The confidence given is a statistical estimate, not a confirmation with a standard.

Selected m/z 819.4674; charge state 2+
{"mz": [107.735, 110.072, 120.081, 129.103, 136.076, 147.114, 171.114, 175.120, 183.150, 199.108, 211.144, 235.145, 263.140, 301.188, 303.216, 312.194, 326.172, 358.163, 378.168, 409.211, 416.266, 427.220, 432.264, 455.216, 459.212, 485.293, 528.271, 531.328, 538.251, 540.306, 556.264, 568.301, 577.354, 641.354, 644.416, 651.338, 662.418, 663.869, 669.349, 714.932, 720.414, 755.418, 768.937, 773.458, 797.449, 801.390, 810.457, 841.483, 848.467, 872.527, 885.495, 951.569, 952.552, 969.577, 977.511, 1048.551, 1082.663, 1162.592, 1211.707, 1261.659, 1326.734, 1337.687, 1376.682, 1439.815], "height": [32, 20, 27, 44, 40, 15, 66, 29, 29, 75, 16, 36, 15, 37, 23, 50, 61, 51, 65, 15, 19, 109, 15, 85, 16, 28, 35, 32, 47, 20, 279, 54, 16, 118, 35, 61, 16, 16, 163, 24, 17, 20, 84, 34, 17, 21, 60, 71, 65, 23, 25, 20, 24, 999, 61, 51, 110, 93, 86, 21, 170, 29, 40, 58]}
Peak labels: 147.11 is y1 +K, 303.22 is y2 +R, 432.26 is y3 +E, 531.33 is y4 +V, 644.42 is y5 +I, 773.46 is y6 +E, 872.53 is y7 +V, 969.58 is y8 +P, 485.29 is y8²⁺, 1082.66 is y9 +I, 1211.71 is y10 +E, 1326.73 is y11 +D, 663.87 is y11²⁺, 1439.82 is y12 +I, 720.41 is y12²⁺, 768.94 is y13²⁺ +P, 199.11 is b2 +TP, 312.19 is b3 +I, 427.22 is b4 +D, 556.26 is b5 +E, 669.35 is b6 +I, 129.10 is y1-H2O, 951.57 is y8-H2O, 952.55 is y8-NH3, 409.21 is b4-H2O, 538.25 is b5-H2O, 651.34 is b6-H2O, 171.11 is a2, 528.27 is a5, 641.35 is a6, 810.46 is precursor-H2O²⁺, 183.15 is internal PI-CO, 211.14 is internal PI, 326.17 is internal PID, 358.16 is internal IDE, 455.22 is internal PIDE, 568.30 is internal PIDEI
Suggested sequence: TPIDEIPVEIVERK, probability 0.99
PTMs: none | Theoretical neutral mass: 1636.9036 Da | Explained intensity: 78% | From protein: S-adenosylmethionine synthase (mat, P0CW63) | Observed mass: 1636.920 Da | Stretches of unproven order: none
Apparently also in the isolation window: VYDVNAEGEFVLQR [z=2] - 175.12 is y1, 263.14 is b2, 378.17 is b3, 416.27 is y3, 848.47 is y7, 977.51 is y8, 1048.55 is y9, 1162.59 is y10, 1261.66 is y11, 1376.68 is y12

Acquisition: The study's record names Nitratidesulfovibrio vulgaris str. Hildenborough and Methanococcus maripaludis S2. The sample: material: whole cells; medium: CCMA medium, anaerobic, 37 °C; time: stationary phase. Protein digestion was performed with trypsin. For these measurements the instrument was Orbitrap Exploris 480 and fragmentation was done by HCD.